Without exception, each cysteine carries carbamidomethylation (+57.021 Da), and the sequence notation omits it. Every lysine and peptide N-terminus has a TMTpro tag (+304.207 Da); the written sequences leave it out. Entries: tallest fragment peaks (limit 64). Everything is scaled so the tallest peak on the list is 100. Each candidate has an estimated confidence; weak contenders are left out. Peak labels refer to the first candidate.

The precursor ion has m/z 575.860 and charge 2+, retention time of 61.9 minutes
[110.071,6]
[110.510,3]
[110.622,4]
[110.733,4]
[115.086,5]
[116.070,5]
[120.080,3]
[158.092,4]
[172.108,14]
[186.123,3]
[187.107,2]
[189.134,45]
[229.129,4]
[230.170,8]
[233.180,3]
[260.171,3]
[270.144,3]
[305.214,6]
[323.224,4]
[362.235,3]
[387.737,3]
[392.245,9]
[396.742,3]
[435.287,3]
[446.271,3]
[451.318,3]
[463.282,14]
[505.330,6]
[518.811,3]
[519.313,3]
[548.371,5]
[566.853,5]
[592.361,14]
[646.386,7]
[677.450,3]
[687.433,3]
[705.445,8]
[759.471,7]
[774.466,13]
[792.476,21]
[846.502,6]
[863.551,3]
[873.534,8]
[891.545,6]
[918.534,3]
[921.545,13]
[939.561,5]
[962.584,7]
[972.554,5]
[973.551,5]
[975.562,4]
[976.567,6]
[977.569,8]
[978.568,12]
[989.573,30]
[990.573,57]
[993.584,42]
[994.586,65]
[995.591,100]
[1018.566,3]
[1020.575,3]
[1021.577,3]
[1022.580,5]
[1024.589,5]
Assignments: 158.092 y1-NH3 | 305.214 whole tag | 392.245 b1 | 446.271 y4 | 505.330 b2 | 566.853 precursor-H2O^2+ | 592.361 b3 | 646.386 y6 | 677.450 a4 | 687.433 b4-H2O | 705.445 b4 | 759.471 y7
What it could be:
1. SLSLLASR (85%)
Formula: C44[13C]7H92N12[15N]2O15; Monoisotopic mass: 1149.7042 Da; Intensity explained: 11%; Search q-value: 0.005; Source protein: Uncharacterized protein KIAA0825 (KIAA0825, Q8IV33); Residues: 666-673; Organism: Homo sapiens; Observed mass: 1149.705 Da

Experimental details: Organism of origin: Homo sapiens. For digestion, trypsin was used. Tandem mass spectra were obtained on Orbitrap Exploris 480 by means of HCD fragmentation.